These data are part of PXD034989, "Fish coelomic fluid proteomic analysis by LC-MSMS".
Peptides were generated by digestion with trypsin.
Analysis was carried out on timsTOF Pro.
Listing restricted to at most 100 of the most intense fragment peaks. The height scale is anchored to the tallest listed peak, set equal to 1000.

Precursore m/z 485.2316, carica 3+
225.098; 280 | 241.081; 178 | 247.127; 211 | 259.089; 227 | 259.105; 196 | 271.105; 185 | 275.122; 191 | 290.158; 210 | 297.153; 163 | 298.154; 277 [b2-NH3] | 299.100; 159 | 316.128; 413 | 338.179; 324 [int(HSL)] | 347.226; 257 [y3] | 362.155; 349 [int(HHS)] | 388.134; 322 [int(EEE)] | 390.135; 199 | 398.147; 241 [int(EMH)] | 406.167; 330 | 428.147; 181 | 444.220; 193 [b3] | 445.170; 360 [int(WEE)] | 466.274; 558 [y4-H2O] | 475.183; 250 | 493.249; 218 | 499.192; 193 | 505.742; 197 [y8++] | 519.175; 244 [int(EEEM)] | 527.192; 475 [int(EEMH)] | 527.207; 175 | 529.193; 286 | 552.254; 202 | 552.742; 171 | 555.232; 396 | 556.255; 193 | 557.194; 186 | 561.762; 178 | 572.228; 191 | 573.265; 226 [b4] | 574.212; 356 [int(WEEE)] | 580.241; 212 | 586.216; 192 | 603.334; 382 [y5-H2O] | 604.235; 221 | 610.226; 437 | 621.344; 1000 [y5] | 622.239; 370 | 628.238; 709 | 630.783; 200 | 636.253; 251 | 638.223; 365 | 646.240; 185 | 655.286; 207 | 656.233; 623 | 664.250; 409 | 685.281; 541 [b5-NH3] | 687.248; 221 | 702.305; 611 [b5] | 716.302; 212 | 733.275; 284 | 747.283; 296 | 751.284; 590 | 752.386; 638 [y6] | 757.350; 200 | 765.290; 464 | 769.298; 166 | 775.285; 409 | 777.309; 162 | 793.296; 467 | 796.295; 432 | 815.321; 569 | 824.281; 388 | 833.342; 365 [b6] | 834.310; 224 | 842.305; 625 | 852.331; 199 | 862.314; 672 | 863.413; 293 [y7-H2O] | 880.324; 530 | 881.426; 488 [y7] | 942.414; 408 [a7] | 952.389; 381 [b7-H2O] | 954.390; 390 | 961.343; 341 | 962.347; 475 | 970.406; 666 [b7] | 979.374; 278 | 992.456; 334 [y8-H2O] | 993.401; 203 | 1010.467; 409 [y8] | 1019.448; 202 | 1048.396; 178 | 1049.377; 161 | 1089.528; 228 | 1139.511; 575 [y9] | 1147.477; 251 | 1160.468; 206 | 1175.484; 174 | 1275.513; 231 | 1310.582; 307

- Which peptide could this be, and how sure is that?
  KWEEEMHHSLK
Reliability: 0.99

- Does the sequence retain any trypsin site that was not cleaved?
  1 altogether: after K1.